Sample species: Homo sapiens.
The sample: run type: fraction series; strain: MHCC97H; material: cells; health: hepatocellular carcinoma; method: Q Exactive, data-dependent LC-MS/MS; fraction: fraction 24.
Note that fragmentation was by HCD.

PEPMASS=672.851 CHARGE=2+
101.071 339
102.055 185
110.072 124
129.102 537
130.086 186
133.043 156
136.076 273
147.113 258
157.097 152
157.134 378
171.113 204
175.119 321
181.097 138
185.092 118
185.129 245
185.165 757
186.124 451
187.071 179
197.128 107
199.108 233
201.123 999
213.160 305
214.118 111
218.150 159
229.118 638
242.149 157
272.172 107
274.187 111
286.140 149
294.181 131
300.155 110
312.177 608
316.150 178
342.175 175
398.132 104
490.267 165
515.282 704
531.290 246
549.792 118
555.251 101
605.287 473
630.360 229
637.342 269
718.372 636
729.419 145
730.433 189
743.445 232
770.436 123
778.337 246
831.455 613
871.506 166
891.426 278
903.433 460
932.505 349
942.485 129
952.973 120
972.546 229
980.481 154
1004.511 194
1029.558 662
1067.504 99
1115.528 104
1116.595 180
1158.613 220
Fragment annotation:
129.102,y1-H2O
130.086,y1-NH3
147.113,y1
201.123,a2
218.150,y2
229.118,b2
286.140,int(SPT)
316.150,b3
515.282,y10²⁺
549.792,y11-H2O²⁺
605.287,y6
718.372,y7
831.455,y8
932.505,y9
1029.558,y10
1116.595,y11
Best hit: DLSPTLIDNSAAK (99%)
Mods: none
Monoisotopic mass: 1343.6933 Da
Cleavages seen: 8 of 12
Protein: CTTNBP2 N-terminal-like protein (CTTNBP2NL, Q9P2B4)
Position in protein: 486-498
Protein's organism: Homo sapiens
Neutral mass: 1343.687 Da